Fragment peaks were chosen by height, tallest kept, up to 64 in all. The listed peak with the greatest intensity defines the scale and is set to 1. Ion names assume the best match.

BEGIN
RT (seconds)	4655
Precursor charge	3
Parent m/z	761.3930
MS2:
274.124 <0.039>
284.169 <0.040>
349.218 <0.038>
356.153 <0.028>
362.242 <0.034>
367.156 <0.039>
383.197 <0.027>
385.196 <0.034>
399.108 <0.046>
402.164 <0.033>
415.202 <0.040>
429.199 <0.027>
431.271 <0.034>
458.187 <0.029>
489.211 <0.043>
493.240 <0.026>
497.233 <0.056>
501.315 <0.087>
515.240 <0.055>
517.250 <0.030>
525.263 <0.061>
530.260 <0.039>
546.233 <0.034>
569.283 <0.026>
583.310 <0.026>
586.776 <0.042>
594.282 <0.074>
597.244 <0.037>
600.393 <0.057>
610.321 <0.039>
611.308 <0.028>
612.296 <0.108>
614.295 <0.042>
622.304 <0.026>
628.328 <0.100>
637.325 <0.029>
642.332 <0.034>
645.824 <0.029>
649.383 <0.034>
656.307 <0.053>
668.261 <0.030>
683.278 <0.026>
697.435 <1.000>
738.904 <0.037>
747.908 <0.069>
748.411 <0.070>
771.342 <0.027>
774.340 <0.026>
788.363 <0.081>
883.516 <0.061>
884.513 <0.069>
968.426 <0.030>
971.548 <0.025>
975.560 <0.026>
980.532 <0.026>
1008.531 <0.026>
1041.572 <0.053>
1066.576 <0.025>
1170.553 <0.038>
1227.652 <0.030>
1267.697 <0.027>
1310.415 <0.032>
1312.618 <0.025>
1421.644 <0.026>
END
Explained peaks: [(501.32, "y5"), (600.39, "y6 +V"), (697.44, "y7 +P"), (349.22, "y7^2+"), (883.52, "y8 +W"), (1041.57, "y10 +AS"), (1227.65, "y12 +DA"), (747.91, "y15^2+ +PLG"), (515.24, "b5"), (628.33, "b6 +I"), (788.36, "b7 +C[Carbamidomethyl]"), (1170.55, "b11"), (1312.62, "b13 +AA"), (738.90, "y15-H2O^2+"), (497.23, "b5-H2O"), (610.32, "b6-H2O"), (611.31, "b6-NH3"), (771.34, "b7-NH3"), (274.12, "internal IC[Carbamidomethyl]"), (402.16, "internal EGNT"), (489.21, "internal NTIC[Carbamidomethyl]"), (525.26, "internal PLGDAA"), (748.41, "y15^2+ iso1")]
Peptide: IEGNTIC[Carbamidomethyl]PLGDAASWPVAAAIR
Confidence: 99%
PTMs: carbamidomethylation on C7 | Precursor mass error: +2.0 ppm | Share of listed intensity explained: 59% | Cleavages seen: 11 of 21 | Order not shown by the fragments: I1-T5, P8-G10, A18-R22

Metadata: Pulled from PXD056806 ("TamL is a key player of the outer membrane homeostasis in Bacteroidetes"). Derived from Flavobacterium johnsoniae. Recorded for this sample: medium: CYE medium. The protease here was trypsin. Instrument used: timsTOF Pro.